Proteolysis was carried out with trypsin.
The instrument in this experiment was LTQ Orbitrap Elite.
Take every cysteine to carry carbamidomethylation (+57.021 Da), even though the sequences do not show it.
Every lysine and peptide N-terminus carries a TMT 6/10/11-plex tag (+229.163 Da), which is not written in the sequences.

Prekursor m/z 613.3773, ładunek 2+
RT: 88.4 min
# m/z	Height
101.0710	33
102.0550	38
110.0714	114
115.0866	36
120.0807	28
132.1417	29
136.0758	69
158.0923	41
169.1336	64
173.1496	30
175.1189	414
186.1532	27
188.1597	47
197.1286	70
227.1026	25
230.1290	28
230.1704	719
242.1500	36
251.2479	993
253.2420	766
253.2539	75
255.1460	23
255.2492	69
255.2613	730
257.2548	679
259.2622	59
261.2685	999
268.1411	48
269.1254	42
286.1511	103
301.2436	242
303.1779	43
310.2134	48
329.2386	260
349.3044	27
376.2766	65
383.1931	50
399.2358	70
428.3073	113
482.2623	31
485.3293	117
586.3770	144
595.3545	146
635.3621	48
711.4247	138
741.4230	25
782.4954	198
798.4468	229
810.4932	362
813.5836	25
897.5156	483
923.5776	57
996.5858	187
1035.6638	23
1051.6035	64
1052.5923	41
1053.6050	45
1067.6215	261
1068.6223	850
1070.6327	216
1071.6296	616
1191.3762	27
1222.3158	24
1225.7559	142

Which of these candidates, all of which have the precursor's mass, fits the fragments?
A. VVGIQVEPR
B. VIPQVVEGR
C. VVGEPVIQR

It's C: VVGEPVIQR. b and y ions that find a matching peak: 7 for A, 3 for B and 11 for C.

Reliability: firm, 99%
Fragment matches: [(101.0710, "imm. Q"), (102.0550, "imm. E"), (158.0923, "y1-NH3+"), (175.1189, "y1+"), (230.1704, "cleaved tag"), (286.1511, "y2-NH3+"), (301.2436, "a1+"), (303.1779, "y2+"), (310.2134, "internal PVI"), (329.2386, "b1+"), (383.1931, "internal VGEP"), (399.2358, "y3-NH3+"), (428.3073, "b2+"), (485.3293, "b3+"), (595.3545, "y5-NH3+"), (711.4247, "b5+"), (741.4230, "y6+"), (782.4954, "a6+"), (798.4468, "y7+"), (810.4932, "b6+"), (897.5156, "y8+"), (923.5776, "b7+")]